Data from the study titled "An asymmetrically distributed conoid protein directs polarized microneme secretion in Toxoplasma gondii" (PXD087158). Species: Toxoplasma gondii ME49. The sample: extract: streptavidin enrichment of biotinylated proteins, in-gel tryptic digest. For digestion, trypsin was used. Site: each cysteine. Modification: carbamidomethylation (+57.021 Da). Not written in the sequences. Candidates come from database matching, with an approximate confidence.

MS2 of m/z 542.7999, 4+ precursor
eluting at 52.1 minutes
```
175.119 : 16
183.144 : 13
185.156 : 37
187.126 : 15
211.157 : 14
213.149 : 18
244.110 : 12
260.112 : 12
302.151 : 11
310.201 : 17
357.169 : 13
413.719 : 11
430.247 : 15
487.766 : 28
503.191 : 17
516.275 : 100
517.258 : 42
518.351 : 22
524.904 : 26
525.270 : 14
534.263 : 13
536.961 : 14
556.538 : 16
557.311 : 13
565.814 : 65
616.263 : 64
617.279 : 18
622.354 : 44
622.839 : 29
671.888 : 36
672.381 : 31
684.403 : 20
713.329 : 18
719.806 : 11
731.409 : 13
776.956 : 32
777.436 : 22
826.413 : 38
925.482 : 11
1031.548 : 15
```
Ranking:
- VCENIPIVLVGN[Deamidated]KVDVKDR: near certain
Monoisotopic mass: 2167.1671 Da | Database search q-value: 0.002 | Protein's organism: Toxoplasma gondii | Order taken from the database: V1-N4, N12-K13, V14-D18
Assigned peaks:
```
175.119 : 16 y1
183.144 : 13 none
185.156 : 37 none
187.126 : 15 none
211.157 : 14 none
213.149 : 18 none
244.110 : 12 none
260.112 : 12 none
302.151 : 11 none
310.201 : 17 none
357.169 : 13 none
413.719 : 11 none
430.247 : 15 none
487.766 : 28 y8^2+
503.191 : 17 b4
516.275 : 100 y9^2+
517.258 : 42 none
518.351 : 22 none
524.904 : 26 none
525.270 : 14 none
534.263 : 13 none
536.961 : 14 none
556.538 : 16 none
557.311 : 13 none
565.814 : 65 y10^2+
616.263 : 64 none
617.279 : 18 none
622.354 : 44 y11^2+
622.839 : 29 none
671.888 : 36 y12^2+
672.381 : 31 none
684.403 : 20 none
713.329 : 18 b6
719.806 : 11 none
731.409 : 13 y6
776.956 : 32 y14^2+
777.436 : 22 none
826.413 : 38 b7
925.482 : 11 b8
1031.548 : 15 y9
```